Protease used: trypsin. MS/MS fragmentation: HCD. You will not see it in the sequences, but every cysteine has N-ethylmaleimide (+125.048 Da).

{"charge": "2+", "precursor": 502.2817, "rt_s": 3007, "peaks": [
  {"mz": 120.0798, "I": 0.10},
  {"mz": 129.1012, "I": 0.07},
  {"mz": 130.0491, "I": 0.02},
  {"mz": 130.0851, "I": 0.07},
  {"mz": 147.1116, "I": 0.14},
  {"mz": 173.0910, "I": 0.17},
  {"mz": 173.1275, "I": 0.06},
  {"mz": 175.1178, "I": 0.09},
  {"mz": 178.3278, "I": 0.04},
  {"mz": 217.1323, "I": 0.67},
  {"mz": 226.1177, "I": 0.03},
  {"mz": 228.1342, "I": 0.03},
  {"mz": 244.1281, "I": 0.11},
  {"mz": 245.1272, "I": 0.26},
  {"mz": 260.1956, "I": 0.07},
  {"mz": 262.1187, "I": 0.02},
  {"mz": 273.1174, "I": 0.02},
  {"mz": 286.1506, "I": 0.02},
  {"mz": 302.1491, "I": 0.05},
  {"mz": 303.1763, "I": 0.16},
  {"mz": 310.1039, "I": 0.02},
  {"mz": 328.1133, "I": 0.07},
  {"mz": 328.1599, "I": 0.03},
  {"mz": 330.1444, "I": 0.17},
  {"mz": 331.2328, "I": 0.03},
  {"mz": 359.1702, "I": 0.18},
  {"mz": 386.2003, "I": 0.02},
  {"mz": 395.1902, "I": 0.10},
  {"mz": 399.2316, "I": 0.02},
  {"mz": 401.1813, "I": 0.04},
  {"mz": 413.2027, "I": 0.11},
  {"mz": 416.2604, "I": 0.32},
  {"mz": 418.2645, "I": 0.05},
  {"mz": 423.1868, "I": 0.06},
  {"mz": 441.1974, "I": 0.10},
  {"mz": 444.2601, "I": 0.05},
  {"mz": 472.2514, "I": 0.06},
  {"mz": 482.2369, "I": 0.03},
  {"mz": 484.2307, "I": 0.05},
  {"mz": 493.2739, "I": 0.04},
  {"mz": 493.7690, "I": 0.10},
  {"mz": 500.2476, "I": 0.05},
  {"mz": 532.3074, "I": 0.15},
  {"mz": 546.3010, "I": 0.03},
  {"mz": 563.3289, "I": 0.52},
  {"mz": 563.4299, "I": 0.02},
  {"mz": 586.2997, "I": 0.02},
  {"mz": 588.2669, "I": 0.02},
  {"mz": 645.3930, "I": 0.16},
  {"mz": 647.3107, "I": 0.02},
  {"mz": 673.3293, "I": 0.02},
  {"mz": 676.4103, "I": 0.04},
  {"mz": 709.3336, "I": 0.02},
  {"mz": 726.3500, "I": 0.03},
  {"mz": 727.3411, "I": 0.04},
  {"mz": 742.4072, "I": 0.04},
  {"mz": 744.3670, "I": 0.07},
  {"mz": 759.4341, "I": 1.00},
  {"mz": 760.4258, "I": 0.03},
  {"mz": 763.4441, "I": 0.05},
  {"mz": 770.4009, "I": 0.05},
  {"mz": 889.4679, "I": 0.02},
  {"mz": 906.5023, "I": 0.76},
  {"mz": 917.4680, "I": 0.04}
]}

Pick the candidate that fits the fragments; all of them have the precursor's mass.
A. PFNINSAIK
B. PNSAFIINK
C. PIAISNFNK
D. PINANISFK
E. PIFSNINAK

A, namely PFNINSAIK. Ion types: b and y; matched: 14 for A, 2 for B, 2 for C, 2 for D and 2 for E.

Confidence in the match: very high
Fragment annotation:
120.08: immonium F
129.10: y1-18
130.09: y1-17
147.11: y1
217.13: a2
228.13: int(NI)
245.13: b2
260.20: y2
262.12: int(FN)
273.12: int(NSA)
331.23: y3
359.17: b3
386.20: int(INSA)
418.26: y4
444.26: a4
472.25: b4
493.27: p-18^2+
493.77: p-17^2+
532.31: y5
586.30: b5
645.39: y6
673.33: b6
726.35: b7-18
727.34: b7-17
742.41: y7-17
744.37: b7
759.43: y7
889.47: y8-17
906.50: y8